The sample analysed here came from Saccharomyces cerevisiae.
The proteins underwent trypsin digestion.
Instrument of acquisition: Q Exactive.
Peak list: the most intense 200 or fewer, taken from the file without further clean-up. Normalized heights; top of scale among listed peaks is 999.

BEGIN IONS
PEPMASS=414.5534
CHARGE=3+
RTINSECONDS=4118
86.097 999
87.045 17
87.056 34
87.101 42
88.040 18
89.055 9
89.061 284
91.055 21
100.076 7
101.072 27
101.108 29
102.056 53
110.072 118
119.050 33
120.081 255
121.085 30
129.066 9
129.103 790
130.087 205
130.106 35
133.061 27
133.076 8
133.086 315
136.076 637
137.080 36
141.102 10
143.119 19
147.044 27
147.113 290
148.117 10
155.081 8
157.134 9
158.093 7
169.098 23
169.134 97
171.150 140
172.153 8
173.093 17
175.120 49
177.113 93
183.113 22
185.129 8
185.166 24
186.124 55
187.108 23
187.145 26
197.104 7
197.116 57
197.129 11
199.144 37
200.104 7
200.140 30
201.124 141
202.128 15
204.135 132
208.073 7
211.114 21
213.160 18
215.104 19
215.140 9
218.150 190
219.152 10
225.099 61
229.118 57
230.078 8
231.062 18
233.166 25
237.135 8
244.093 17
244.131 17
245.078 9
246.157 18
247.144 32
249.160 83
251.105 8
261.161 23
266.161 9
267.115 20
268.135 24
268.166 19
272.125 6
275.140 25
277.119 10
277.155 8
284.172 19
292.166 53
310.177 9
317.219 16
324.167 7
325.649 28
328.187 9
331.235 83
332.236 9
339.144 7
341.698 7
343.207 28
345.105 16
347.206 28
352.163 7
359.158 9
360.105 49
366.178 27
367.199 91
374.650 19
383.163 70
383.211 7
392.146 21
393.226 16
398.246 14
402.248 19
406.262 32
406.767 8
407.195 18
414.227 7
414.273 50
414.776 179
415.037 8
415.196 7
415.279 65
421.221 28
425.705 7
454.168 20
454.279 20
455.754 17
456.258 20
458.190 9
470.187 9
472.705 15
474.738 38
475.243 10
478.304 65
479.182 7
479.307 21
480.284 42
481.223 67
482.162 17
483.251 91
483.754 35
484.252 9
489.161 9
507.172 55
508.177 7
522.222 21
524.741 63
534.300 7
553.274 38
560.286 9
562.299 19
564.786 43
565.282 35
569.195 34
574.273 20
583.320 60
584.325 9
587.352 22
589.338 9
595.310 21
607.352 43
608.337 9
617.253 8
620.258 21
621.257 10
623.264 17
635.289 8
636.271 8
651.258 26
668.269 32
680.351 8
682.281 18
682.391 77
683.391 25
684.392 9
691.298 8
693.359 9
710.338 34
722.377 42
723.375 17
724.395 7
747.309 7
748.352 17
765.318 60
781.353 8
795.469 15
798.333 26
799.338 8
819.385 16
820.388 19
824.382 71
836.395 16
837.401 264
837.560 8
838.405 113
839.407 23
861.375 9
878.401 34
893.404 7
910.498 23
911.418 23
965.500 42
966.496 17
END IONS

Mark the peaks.
  86.097 immonium L/I
  129.103 y1-H2O
  136.076 immonium Y
  147.113 y1
  837.401 y7
  120.081 immonium F
  130.087 y1-NH3
  218.150 y2
  201.124 y2-NH3
  838.405 y7 M+1
  483.251 y8^2
  249.160 a2
  331.235 y3
  478.304 y4
  507.172 int(DDEF)
  292.166 int(YK)
  102.056 immonium E
  360.105 int(DDE)
  564.786 y9^2
  607.352 y5
  722.377 y6
  87.101 immonium L/I M+1
  965.500 y8
  474.738 y8-NH3^2
  137.080 immonium Y M+1
  130.106 y1-H2O M+1
  483.754 y8^2 M+1
  565.282 y9^2 M+1
  121.085 immonium F M+1
  200.140 y2-H2O
  101.108 immonium K
  233.166 int(FL-CO)
  839.407 y7 M+2
  261.161 int(FL)
  911.418 b7
  479.307 y4 M+1
  522.222 int(YKDD)
  392.146 int(DEF)
  231.062 int(DD)
  407.195 int(YKD)
  88.040 immonium D
  244.131 int(KD)
  966.496 y8 M+1
  723.375 y6 M+1
  819.385 y7-H2O
  202.128 y2-NH3 M+1
  219.152 y2 M+1
  475.243 y8-NH3^2 M+1
  148.117 y1 M+1
  277.119 int(EF)
  245.078 int(DE)
  157.134 int(LA-CO)
  589.338 y5-H2O
  359.158 int(KDD)
  484.252 y8^2 M+2
  332.236 y3 M+1
  277.155 b2
  185.129 int(LA)
  508.177 int(DDEF) M+1
  893.404 b7-H2O

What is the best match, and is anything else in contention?
IYKDDEFLAK - 0.99

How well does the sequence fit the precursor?
m/z (calc) = 414.5519; error = +3.6 ppm.

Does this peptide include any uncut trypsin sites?
The enzyme failed to cut after K3, giving a count of 1.

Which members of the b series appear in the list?
b2 and b7.